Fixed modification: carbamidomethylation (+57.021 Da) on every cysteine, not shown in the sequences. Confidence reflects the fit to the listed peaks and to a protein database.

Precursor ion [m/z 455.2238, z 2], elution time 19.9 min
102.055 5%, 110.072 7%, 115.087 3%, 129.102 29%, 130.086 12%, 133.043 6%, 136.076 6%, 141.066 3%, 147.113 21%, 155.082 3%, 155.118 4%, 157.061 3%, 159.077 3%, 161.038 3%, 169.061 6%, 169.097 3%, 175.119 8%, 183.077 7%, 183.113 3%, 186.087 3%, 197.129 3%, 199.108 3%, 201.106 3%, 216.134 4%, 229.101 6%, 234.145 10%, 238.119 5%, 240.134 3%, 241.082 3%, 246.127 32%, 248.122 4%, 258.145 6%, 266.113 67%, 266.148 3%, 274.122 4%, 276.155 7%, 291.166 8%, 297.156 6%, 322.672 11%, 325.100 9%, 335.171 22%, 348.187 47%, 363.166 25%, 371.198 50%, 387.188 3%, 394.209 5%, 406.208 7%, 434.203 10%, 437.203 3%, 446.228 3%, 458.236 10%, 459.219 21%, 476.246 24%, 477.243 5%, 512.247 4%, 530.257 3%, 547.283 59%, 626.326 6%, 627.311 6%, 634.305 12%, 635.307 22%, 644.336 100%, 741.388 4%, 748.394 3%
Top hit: [-17.0265]-QGPPAQGGSK [0.99]
Formula: C38H60N12O14
Monoisotopic mass: 908.4352 Da
Precursor mass error: -2.4 ppm
Intensity explained: 75%
Bonds covered: 8 of 9
Source protein: Basic salivary proline-rich protein 1 (PRB1, P04280)
Residues: 322-331
Protein's organism: Homo sapiens
Observed mass: 908.433 Da
Residues whose order the peaks leave open: Q1-G2
Peak annotations:
129.10 y1-H2O
130.09 y1-NH3
141.07 a2
147.11 y1
155.08 internal GP
169.06 b2
169.10 internal PA
186.09 internal QG
216.13 y2-H2O
234.15 y2
238.12 a3
266.11 b3
266.15 internal PPA
291.17 y3
297.16 internal PAQ
322.67 y7 2+
335.17 a4
348.19 y4
363.17 b4
371.20 y8 2+
394.21 internal PPAQ
406.21 a5
434.20 b5
458.24 y5-H2O
459.22 y5-NH3
476.25 y5
530.26 y6-NH3
547.28 y6
626.33 y7-H2O
627.31 y7-NH3
644.34 y7
741.39 y8

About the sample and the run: Species: Homo sapiens. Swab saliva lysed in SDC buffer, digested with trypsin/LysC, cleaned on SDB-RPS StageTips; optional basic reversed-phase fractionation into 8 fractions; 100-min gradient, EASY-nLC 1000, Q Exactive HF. Experimental condition: material: saliva; clinical group: healthy; fraction: 5. Fragmentation | HCD.